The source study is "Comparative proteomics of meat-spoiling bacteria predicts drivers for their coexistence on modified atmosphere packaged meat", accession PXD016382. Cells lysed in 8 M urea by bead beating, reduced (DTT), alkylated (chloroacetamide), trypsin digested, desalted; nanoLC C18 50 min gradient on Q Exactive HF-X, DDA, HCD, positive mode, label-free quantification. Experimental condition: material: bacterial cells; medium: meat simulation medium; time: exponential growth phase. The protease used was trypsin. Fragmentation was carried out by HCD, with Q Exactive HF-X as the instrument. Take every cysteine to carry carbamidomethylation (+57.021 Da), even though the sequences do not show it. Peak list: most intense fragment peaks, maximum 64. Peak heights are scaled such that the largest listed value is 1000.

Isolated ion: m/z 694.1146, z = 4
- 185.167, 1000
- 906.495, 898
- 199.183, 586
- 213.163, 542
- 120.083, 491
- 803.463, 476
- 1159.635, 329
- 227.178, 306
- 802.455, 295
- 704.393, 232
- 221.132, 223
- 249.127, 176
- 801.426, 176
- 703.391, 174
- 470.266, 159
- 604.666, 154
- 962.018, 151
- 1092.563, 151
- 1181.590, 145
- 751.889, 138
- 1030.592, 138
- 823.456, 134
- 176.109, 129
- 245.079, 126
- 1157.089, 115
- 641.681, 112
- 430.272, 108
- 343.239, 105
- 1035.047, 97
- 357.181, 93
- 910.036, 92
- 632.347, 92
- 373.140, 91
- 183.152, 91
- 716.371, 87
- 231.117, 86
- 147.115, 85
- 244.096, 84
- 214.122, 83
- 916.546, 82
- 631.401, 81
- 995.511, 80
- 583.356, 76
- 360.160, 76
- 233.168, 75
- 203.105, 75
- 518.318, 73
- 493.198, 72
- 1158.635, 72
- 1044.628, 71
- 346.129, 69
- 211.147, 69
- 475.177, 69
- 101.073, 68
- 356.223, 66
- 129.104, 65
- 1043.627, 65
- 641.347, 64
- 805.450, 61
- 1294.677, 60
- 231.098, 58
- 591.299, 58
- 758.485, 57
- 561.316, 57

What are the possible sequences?
LVFTEDEQPIVAHIWGDKPEFFR
Assignment confidence: very strong, 99%

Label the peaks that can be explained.
823.456 = y6, 995.511 = y8, 1181.590 = y9, 591.299 = y9++, 1294.677 = y10, 716.371 = y11++, 751.889 = y12++, 801.426 = y13++, 906.495 = y15++, 604.666 = y15+++, 1035.047 = y17++, 1092.563 = y18++, 1157.089 = y19++, 213.163 = b2, 805.450 = y6-H2O, 962.018 = y16-NH3++, 185.167 = a2, 183.152 = int. PI-CO, 211.147 = int. PI, 221.132 = int. FT-CO, 231.117 = int. FT-H2O, 245.079 = int. ED, 249.127 = int. FT, 346.129 = int. TED, 373.140 = int. DEQ, 475.177 = int. TEDE, 493.198 = int. FTED, 518.318 = int. PIVAH, 631.401 = int. PIVAHI, 101.073 = immonium Q, 120.083 = immonium F
Further peaks fit a co-eluting peptide: LIENIVAAMSPVK, charge 2, m/z 692.91; its peaks: 147.115 = y1, 227.178 = b2, 343.239 = y3, 356.223 = b3, 430.272 = y4, 470.266 = b4, 561.316 = y5, 583.356 = b5, 703.391 = y7, 802.455 = y8, 1158.635 = y11